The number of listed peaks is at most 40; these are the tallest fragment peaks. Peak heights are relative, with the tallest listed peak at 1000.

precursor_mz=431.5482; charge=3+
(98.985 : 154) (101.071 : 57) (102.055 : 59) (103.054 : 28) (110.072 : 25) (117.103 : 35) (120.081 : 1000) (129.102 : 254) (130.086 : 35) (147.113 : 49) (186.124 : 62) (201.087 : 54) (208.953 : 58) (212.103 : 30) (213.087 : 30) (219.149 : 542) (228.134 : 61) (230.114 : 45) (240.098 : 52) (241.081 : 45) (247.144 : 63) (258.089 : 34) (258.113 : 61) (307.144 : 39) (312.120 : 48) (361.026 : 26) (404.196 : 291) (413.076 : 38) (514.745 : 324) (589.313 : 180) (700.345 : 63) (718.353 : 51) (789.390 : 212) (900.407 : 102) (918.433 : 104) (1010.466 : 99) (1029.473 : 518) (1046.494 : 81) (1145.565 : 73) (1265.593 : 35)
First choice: FVQEAEGKPC(cam)K (very high)
Mods: carbamidomethylation on C10
Elemental formula: C56H89N15O18S
Theoretical neutral mass: 1291.6231 Da
Precursor error: -0.2 ppm
Matched intensity: 82%
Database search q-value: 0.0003
Organism: Nematostella vectensis
Residues the ladder does not order: G7-K8
Fragment matches: 101.071 [imm(Q)], 102.055 [imm(E)], 120.081 [imm(F)], 129.102 [y1-H2O], 130.086 [y1-NH3], 147.113 [y1], 186.124 [GK internal], 201.087 [EA internal], 219.149 [a2], 228.134 [VQ internal], 247.144 [b2], 258.089 [PC(cam) internal], 307.144 [y2], 404.196 [y3], 514.745 [y9-H2O++], 589.313 [y5], 700.345 [y6-H2O], 718.353 [y6], 789.390 [y7], 918.433 [y8], 1029.473 [y9-NH3], 1046.494 [y9], 1145.565 [y10]

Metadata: The sample was taken from Nematostella vectensis. Enzyme used for proteolysis: trypsin. The instrument used was Q Exactive. Fragments with a clear isotope pattern were recalculated as singly charged ions.